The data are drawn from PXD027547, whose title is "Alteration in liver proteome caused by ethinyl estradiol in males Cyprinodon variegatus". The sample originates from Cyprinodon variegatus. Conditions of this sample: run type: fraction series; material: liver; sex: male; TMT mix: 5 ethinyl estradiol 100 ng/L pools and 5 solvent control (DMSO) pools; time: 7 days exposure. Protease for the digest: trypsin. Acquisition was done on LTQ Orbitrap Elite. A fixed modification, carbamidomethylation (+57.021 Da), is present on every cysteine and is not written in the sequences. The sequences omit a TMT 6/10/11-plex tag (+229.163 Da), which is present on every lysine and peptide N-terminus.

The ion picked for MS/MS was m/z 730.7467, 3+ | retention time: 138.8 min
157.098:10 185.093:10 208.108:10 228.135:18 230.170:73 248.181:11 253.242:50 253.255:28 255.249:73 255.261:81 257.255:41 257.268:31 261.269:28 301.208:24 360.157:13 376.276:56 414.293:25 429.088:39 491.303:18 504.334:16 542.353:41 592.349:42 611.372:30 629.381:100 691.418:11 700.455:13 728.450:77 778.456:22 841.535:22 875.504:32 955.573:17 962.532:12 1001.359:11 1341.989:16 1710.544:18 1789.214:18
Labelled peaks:
b4: 629.381
b5: 728.450
whole tag: 230.170
y1: 376.276
y3: 592.349
b3: 542.353
y6: 875.504
b4-H2O: 611.372
b2: 414.293
b1: 301.208
y5: 778.456
b6: 841.535
internal LN: 228.135
y2: 491.303
b7: 955.573
a5: 700.455
y7: 962.532
y4: 691.418
internal SP-CO: 157.098
internal SP: 185.093
Top hit: AIQSVLNLCSPSVTDK, secure
Mods: only the fixed ones; Formula: C89[13C]8H166N22[15N]2O30S; Matched intensity: 57%; Species: Cyprinodon variegatus; Observed mass: 2189.218 Da; Stretches of unproven order: L8-C9